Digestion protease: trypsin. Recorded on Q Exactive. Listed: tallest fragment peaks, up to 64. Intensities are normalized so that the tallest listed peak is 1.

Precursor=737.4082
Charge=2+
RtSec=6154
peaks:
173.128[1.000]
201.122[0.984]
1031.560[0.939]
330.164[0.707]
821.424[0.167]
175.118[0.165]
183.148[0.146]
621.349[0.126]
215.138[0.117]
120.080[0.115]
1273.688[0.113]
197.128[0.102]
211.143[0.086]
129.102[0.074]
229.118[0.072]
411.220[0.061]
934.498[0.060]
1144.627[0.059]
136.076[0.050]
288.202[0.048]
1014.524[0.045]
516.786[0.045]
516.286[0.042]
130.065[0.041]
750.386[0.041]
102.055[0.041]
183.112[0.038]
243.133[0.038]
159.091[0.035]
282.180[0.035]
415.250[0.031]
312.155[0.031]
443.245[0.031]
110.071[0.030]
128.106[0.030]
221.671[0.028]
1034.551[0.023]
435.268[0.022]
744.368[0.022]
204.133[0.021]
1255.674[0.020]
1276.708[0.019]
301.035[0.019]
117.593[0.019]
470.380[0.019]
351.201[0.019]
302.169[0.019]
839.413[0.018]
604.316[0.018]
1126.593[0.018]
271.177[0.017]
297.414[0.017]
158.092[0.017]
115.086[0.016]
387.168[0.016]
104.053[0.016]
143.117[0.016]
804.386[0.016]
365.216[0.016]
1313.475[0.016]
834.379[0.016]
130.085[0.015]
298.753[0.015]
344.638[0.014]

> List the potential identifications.
TVEIPIAEWFLR
Match confidence: 99%

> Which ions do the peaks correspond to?
102.055 = imm E; 120.080 = imm F; 158.092 = y1-NH3; 159.091 = imm W; 173.128 = a2; 175.118 = y1; 183.112 = b2-H2O; 183.148 = internal-IP-CO; 201.122 = b2; 211.143 = internal-IP; 215.138 = internal-EI-CO; 229.118 = internal-VE; 243.133 = internal-EI; 271.177 = y2-NH3; 282.180 = internal-PIA; 288.202 = y2; 302.169 = a3; 312.155 = b3-H2O; 330.164 = b3; 411.220 = y6^2; 415.250 = a4; 435.268 = y3; 443.245 = b4; 516.286 = y8^2; 516.786 = y8^2+i; 604.316 = y4-NH3; 621.349 = y4; 744.368 = internal-PIAEWF; 750.386 = y5; 804.386 = y6-NH3; 821.424 = y6; 934.498 = y7; 1014.524 = y8-NH3; 1031.560 = y8; 1144.627 = y9; 1255.674 = y10-H2O; 1273.688 = y10